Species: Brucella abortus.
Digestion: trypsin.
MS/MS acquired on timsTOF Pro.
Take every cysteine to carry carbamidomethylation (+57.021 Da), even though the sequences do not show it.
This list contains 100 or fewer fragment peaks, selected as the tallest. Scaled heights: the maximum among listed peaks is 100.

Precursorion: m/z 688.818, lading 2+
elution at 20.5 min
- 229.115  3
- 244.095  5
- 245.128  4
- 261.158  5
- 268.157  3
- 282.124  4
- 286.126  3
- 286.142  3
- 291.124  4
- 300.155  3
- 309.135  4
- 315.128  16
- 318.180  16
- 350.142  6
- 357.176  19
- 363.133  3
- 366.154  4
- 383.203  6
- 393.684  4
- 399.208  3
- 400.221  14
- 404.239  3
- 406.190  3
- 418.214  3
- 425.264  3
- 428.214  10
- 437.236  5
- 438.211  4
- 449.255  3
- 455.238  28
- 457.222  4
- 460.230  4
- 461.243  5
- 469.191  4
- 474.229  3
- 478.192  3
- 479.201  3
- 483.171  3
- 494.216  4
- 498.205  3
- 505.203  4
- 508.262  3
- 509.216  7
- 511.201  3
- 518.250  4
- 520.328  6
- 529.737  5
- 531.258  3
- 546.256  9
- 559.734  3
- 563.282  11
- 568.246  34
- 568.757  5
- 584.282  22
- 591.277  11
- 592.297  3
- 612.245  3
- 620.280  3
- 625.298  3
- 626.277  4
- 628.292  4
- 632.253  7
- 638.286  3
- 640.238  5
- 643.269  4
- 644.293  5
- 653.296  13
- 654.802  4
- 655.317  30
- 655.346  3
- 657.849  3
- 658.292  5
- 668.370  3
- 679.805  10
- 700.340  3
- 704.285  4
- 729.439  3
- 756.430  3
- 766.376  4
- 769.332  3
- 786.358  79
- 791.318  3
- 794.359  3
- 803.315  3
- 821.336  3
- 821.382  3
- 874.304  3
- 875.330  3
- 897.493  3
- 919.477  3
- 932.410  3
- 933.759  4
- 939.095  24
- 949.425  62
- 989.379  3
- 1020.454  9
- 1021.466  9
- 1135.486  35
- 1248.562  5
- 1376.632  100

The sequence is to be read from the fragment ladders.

The precursor m/z of 688.818 at charge 2+ translates to a neutral mass of 1375.621 Da.

y ladder, read from the C-terminal end, beginning with water plus a proton (19.018):
y2 261.158: +242.140 = a gap, perhaps E + L/I, or K + N
y3 318.180: +57.022 = G
y4 455.238: +137.058 = H
y5 584.282: +129.044 = E
y6 655.317: +71.035 = A
y7 786.358: +131.041 = M
y8 949.425: +163.067 = Y
y9 1020.454: +71.029 = A
y10 1135.486: +115.032 = D
y11 1248.562: +113.076 = L/I
The last y ion falls 128.07 short of MH+, which corresponds to a gap, perhaps Q, or A + G

Start at 1.007 (a proton) and follow the b series from the N-terminus:
b(n) 357.176: +356.169 = a gap, not read here
b(n) 428.214: +71.038 = A
b(n) 591.277: +163.063 = Y

Result: <gap 128.07>LDAYMAEHG<gap 242.140>, incomplete where a mass is shown. L = Leu or Ile.

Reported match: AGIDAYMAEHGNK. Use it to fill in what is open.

128.07 = AG (calculated 128.059)
242.140 = NK (calculated 242.138)
The peptide's calculated mass is 1375.619 Da.

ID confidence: 99%
Assigned peaks: y2 at 261.16; internal-GID at 286.14; internal-IDA at 300.16; y3 at 318.18; b4 at 357.18; y7++ at 393.68; a5 at 400.22; b5 at 428.21; y4-NH3 at 438.21; y4 at 455.24; internal-MAEH at 469.19; y10-NH3++ at 559.73; a6 at 563.28; y10++ at 568.25; y5 at 584.28; b6 at 591.28; y6-NH3 at 638.29; y12-H2O++ at 644.29; y12++ at 653.30; y6 at 655.32; prec-H2O++ at 679.81; y7-NH3 at 769.33; y7 at 786.36; y8-NH3 at 932.41; y8 at 949.43; y9 at 1020.45; y9 isotope at 1021.47; y10 at 1135.49; y11 at 1248.56; prec at 1376.63